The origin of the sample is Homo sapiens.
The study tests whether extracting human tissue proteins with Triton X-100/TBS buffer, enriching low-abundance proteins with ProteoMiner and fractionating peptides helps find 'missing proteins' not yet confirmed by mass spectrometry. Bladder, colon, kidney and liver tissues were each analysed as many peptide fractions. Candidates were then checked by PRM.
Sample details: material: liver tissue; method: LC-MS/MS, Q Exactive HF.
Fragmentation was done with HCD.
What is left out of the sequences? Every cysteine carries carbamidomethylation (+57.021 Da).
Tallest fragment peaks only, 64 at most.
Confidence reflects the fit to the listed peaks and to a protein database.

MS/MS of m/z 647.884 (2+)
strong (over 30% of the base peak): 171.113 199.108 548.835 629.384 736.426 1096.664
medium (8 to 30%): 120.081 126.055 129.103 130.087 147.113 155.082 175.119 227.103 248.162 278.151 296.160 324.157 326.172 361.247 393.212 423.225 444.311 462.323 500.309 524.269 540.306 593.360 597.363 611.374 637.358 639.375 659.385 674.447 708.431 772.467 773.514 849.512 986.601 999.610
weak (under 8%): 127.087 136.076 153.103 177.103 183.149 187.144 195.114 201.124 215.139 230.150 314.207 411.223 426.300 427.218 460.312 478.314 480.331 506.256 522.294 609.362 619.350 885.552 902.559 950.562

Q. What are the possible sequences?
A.
#1 TPPPEVTLVLTK, 99%

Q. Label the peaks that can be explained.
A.
171.11 → a2
1096.66 → y10
548.84 → y10^2+
199.11 → b2
999.61 → y9
637.36 → internal PPEVTL
248.16 → y2
423.23 → internal PPEV
147.11 → y1
129.10 → y1-H2O
500.31 → y9^2+
597.36 → y11^2+
227.10 → internal PE
540.31 → internal PEVTL
326.17 → internal PEV
324.16 → internal PPE
773.51 → y7
674.45 → y6
524.27 → internal PPEVT
361.25 → y3
130.09 → y1-NH3
639.38 → p-NH3^2+
278.15 → b3-H2O
296.16 → b3
393.21 → b4
195.11 → internal PP
902.56 → y8
460.31 → y4
215.14 → internal TL
187.14 → internal TL-CO
230.15 → y2-H2O
314.21 → internal VTL
201.12 → internal VT
427.22 → internal PEVT

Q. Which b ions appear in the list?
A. b2, b3 and b4.

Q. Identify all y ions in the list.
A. y1, y2, y3, y4, y6, y7, y8, y9, y10 and y11.

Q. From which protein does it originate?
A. Protein disulfide-isomerase A4 (PDIA4, P13667), residues 173 to 184.

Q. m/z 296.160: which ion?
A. m/z 296.160 = b3; the first 3 residues (TPP), charge 1+.